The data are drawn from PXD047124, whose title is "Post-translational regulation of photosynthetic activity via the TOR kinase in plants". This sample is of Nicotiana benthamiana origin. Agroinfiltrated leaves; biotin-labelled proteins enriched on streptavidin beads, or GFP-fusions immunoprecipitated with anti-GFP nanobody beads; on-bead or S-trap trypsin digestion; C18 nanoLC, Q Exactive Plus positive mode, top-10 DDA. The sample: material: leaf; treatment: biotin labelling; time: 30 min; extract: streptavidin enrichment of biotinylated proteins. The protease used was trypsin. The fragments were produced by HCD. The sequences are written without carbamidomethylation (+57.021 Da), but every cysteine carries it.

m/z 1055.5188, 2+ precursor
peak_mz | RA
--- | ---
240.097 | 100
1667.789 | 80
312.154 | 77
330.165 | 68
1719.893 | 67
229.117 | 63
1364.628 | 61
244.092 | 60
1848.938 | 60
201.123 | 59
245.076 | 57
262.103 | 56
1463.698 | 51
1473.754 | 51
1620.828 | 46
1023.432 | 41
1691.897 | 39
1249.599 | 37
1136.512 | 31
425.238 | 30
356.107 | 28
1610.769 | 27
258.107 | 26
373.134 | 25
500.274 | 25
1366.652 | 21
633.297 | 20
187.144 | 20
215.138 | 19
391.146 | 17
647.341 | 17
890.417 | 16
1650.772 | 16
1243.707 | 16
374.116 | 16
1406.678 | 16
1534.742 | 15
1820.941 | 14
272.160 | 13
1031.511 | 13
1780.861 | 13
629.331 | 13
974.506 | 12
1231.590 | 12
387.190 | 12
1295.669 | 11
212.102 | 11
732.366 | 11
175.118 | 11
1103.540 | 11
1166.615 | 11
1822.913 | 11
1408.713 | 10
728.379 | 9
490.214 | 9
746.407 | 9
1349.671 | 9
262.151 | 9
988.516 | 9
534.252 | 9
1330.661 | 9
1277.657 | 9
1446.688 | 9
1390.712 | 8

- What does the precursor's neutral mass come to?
  It is 2109.023 Da, since (m/z − 1.00728) × 2 gives that value.

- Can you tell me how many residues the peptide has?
  It contains 18 residues.

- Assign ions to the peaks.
  - 262.103: y2
- 391.146: y3
- 490.214: y4
- 1023.432: y8
- 1136.512: y9
- 1249.599: y10
- 1364.628: y11
- 1463.698: y12
- 1610.769: y13
- 1667.789: y14
- 1780.861: y15
- 229.117: b2
- 330.165: b3
- 500.274: b5
- 647.341: b6
- 746.407: b7
- 974.506: b9
- 1243.707: b11
- 1473.754: b13
- 1620.828: b14
- 1719.893: b15
- 1848.938: b16
- 244.092: y2-H2O
- 245.076: y2-NH3
- 373.134: y3-H2O
- 374.116: y3-NH3
- 1231.590: y10-H2O
- 1650.772: y14-NH3
- 312.154: b3-H2O
- 425.238: b4-H2O
- 629.331: b6-H2O
- 728.379: b13-H2O 2+
- 201.123: a2
- 1691.897: a15
- 1820.941: a16
- 187.144: int. IT-CO
- 215.138: int. IT
- 240.097: int. EQ-H2O
- 258.107: int. EQ
- 272.160: int. TLG

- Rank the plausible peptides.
  DITLGFVDLLRDDFVEQD (prob. 99%)

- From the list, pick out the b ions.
  b2, b3, b5, b6, b7, b9, b11, b13, b14, b15 and b16.